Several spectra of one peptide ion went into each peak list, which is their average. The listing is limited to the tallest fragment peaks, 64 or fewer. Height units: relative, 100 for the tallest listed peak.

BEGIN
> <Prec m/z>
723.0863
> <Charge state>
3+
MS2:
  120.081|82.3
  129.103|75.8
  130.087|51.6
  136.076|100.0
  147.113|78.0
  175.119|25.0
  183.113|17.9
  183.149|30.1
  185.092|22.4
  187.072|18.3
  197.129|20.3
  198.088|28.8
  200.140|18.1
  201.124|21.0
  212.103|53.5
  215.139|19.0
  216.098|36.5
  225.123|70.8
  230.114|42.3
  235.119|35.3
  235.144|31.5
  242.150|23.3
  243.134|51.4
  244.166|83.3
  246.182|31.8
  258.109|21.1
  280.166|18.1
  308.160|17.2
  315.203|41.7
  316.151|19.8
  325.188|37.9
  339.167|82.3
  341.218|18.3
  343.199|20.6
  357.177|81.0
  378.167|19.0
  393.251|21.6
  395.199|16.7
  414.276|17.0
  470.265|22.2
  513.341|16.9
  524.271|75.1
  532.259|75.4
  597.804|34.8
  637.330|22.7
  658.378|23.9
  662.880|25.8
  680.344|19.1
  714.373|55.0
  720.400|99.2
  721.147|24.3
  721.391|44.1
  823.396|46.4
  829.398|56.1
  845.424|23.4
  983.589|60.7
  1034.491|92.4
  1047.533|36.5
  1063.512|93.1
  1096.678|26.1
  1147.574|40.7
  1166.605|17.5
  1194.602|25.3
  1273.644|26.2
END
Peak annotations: y1-H2O 129.103, y1-NH3 130.087, y1 147.113, y2 244.166, y3 315.203, y4 414.276, y5 513.341, y10 983.589, y11 1096.678
Leading candidate: AIDTATRQTLLGNSLVVVAPK
Assignment confidence: high, 90%
Could also be: none
Monoisotopic mass: 2166.2372 Da; Explained intensity: 17%; Order not shown by the fragments: A1-L10, G12-V16

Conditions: organism=Escherichia coli. The data were collected using HCD fragmentation.